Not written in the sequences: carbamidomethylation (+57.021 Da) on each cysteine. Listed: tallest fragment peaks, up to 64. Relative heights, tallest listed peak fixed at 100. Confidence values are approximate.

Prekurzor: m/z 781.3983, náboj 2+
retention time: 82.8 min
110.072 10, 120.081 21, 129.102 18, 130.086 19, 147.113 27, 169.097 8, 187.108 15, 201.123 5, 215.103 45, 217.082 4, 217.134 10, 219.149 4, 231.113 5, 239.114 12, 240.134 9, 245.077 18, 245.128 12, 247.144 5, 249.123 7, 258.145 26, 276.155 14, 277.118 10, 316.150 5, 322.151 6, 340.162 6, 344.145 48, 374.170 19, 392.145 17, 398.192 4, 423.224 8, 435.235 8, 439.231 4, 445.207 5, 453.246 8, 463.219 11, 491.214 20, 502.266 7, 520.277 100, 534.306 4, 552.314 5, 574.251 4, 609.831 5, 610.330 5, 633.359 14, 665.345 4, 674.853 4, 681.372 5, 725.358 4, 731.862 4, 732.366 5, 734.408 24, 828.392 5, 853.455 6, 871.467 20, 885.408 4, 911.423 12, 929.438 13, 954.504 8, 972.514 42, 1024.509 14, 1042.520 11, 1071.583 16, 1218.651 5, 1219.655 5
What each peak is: 147.113: y1 +K, 276.155: y2 +E, 423.224: y3 +F, 520.277: y4 +P, 633.359: y5 +L, 734.408: y6 +T, 871.467: y7 +H, 972.514: y8 +T, 1071.583: y9 +V, 1218.651: y10 +F, 609.831: y10++, 731.862: y12++ +DE, 215.103: b2 +VD, 344.145: b3 +E, 491.214: b4 +F, 828.392: b7 +VTH, 929.438: b8 +T, 1042.520: b9 +L, 129.102: y1-H2O, 130.086: y1-NH3, 258.145: y2-H2O, 502.266: y4-H2O, 853.455: y7-H2O, 954.504: y8-H2O, 665.345: y11-H2O++, 911.423: b8-H2O, 1024.509: b9-H2O, 187.108: a2, 316.150: a3, 463.219: a4, 201.123: internal-VT, 217.082: internal-DE-CO, 217.134: internal-PF-CO, 219.149: internal-FV-CO, 239.114: internal-TH, 245.077: internal-DE, 245.128: internal-PF, 247.144: internal-FV, 249.123: internal-EF-CO, 277.118: internal-EF, 322.151: internal-THT-H2O, 340.162: internal-THT, 374.170: internal-PFE, 392.145: internal-DEF, 439.231: internal-VTHT, 453.246: internal-THTL, 110.072: immonium H, 120.081: immonium F, 610.330: y10++ isotope, 732.366: y12++ isotope, 1219.655: y10 isotope
Top candidate: VDEFVTHTLPFEK (confidence 99%)
Modifications: none | Molecular formula: C73H108N16O22 | Calculated monoisotopic mass: 1560.7824 Da | Bonds covered: 12 of 12 | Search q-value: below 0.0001 | Order taken from the database: none

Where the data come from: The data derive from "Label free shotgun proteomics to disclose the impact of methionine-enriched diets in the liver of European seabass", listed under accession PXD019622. The analysed material came from Dicentrarchus labrax. Experimental condition: material: liver; time: 85 days of feeding. Enzyme: trypsin. Acquisition was done on Q Exactive.